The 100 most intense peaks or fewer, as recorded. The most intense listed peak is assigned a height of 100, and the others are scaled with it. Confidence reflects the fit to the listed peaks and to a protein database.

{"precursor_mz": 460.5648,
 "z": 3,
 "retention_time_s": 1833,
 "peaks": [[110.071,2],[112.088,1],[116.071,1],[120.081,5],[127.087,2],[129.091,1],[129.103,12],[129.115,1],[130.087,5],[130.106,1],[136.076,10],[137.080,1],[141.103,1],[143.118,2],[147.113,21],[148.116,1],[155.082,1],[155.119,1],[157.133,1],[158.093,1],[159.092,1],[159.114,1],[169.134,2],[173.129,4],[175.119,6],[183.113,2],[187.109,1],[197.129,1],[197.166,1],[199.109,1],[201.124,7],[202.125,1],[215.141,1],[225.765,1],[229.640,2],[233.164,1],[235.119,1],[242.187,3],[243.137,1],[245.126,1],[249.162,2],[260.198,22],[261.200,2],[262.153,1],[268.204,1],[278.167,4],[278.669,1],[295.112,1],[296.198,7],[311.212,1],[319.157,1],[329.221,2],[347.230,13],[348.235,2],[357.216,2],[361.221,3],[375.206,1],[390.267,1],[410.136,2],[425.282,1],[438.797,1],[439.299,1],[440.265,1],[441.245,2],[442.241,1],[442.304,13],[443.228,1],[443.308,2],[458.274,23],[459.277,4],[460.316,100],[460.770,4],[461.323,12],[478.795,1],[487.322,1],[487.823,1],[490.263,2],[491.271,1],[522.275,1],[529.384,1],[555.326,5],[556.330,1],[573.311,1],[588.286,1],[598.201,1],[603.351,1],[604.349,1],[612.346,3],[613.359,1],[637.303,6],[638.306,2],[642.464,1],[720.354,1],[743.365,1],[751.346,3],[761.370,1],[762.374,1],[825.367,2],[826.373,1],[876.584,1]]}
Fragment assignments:
175.119 y1
262.153 y2
361.221 y3
458.274 y4
229.640 y4^2
555.326 y5
278.167 y5^2
612.346 y6
375.206 b3
522.275 b4
637.303 b5
319.157 b5^2
825.367 b7
158.093 y1-17
245.126 y2-17
440.265 y4-18
441.245 y4-17
761.370 b7-64
410.136 internal M(+15.99)FD
112.088 Imm-R-17
120.081 Imm-F
129.115 Imm-R
278.669 y5^2 iso1
459.277 y4 iso1
556.330 y5 iso1
638.306 b5 iso1
762.374 b7-64 iso1
826.373 b7 iso1
Proposed peptides:
  KVM(+15.99)FDMGPPVSR, probability 0.99
Mass error: -0.8 ppm
Intensity explained: 22%
Backbone bonds with an ion: 9 of 11
Neutral mass: 1378.673 Da

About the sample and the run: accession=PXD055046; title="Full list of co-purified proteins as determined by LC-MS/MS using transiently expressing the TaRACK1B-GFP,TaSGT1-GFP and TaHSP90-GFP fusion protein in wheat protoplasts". This one is from Triticum aestivum. enzyme=trypsin. Fragmentation = HCD.